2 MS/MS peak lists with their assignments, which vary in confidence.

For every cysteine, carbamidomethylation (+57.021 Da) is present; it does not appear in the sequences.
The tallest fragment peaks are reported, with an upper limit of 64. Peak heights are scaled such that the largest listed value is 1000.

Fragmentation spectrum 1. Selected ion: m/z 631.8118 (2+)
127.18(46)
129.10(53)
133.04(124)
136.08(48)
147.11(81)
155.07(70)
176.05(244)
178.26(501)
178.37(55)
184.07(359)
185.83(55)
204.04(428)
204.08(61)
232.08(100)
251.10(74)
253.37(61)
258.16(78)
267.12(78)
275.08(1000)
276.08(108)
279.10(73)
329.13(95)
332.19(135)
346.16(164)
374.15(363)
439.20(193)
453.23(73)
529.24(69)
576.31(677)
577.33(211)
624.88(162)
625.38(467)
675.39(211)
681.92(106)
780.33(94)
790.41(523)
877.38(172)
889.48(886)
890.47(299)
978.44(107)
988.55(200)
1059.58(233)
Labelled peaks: {"147.11": "y1 +K", "332.19": "y4 +GGA", "576.31": "y6 +PF", "675.39": "y7 +V", "790.41": "y8 +D", "889.48": "y9 +V", "988.55": "y10 +V", "1059.58": "y11 +A", "204.04": "b1 +[Carbamyl]-C", "275.08": "b2 +A", "374.15": "b3 +V", "129.10": "y1-H2O", "176.05": "a1", "346.16": "a3", "133.04": "imm(C(cam))"}
Proposed peptide: [Carbamyl]-CAVVDVPFGGAK
Chance of being right: 90%
Precursor error: -2.7 ppm | Intensity explained: 58% | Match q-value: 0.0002 | Organism: Mus musculus

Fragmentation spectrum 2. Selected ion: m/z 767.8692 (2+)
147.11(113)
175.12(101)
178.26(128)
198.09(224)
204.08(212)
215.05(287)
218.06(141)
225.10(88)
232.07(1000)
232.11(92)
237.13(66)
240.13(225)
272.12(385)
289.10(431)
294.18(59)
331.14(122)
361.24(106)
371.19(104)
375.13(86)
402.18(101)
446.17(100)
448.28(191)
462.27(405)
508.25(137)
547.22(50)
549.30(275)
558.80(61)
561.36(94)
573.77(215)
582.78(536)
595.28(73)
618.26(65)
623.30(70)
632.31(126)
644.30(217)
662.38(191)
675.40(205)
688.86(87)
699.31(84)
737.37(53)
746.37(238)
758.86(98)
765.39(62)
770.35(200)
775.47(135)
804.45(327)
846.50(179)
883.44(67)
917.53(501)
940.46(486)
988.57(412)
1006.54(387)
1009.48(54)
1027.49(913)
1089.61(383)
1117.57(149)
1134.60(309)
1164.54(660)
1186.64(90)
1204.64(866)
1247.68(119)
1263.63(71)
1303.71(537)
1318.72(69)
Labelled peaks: {"175.12": "y1 +R", "699.31": "y5", "770.35": "y6 +A", "883.44": "y7 +L", "940.46": "y8 +G", "1027.49": "y9 +S", "1164.54": "y10 +H", "582.78": "y10++", "1263.63": "y11 +V", "632.31": "y11++", "688.86": "y12++ +I", "272.12": "b2 +[Carbamyl]-DI", "371.19": "b3 +V", "508.25": "b4 +H", "595.28": "b5 +S", "765.39": "b7 +GL", "1009.48": "y9-H2O", "573.77": "y10-H2O++", "623.30": "y11-H2O++", "758.86": "prec-H2O++"}
Proposed peptide: [Carbamyl]-DIVHSGLAYTMER
Chance of being right: 70%
Other contenders: other [30%]

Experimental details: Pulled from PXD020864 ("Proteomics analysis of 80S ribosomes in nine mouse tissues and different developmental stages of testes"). This one is from Mus musculus. Conditions of this sample: material: liver; time: adult; extract: 80S ribosome (monosome) proteins. Cleaved with trypsin. How were the spectra acquired? On Orbitrap Fusion Lumos, using HCD.